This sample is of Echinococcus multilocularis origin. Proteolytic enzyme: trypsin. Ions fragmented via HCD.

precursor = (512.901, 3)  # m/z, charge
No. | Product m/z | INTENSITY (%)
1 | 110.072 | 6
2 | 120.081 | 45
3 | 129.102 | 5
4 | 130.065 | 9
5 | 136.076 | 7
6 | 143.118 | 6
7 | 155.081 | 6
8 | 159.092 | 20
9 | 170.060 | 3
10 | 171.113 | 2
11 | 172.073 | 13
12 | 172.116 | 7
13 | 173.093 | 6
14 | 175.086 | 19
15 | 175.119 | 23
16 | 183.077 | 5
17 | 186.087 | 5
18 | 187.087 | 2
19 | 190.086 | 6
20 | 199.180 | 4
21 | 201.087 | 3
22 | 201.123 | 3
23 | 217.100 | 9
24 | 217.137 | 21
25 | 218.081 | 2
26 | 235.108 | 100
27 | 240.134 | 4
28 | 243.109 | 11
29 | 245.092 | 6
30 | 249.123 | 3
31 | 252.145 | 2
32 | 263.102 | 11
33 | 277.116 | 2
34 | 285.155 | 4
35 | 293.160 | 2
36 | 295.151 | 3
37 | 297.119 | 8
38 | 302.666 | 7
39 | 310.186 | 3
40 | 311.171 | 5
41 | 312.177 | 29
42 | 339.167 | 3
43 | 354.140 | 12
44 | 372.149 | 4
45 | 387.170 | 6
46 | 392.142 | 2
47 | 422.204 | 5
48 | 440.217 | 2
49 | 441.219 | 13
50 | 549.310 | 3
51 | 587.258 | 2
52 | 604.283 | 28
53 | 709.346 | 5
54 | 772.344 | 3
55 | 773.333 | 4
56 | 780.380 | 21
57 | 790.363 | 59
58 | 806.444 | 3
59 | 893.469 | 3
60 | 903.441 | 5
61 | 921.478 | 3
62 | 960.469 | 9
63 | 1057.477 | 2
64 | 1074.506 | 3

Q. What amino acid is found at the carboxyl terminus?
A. R, that is, arginine.

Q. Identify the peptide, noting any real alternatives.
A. DFEANGIWYEHR
Confidence in the match: 99%

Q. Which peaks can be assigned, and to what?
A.
immonium H 110.072
immonium F 120.081
immonium Y 136.076
internal-GI-CO 143.118
immonium W 159.092
internal-GI 171.113
internal-NG 172.073
internal-EA-CO 173.093
y1 175.119
internal-EA-H2O 183.077
internal-AN 186.087
internal-EA 201.087
a2 235.108
internal-ANG 243.109
b2-H2O 245.092
internal-FE-CO 249.123
b2 263.102
internal-FE 277.116
internal-NGI 285.155
y2-NH3 295.151
y2 312.177
internal-EANG 372.149
y5-NH3++ 387.170
b3 392.142
y3 441.219
y4-NH3 587.258
y4 604.283
y5-H2O 772.344
y5-NH3 773.333
y5 790.363
y6 903.441
y7 960.469
y8-NH3 1057.477
y8 1074.506
Another precursor seems to contribute: MIAC(+57.02)NIFR, 2+, precursor 512.76. Ions: y4 549.310, y5 709.346, y6 780.380, y7 893.469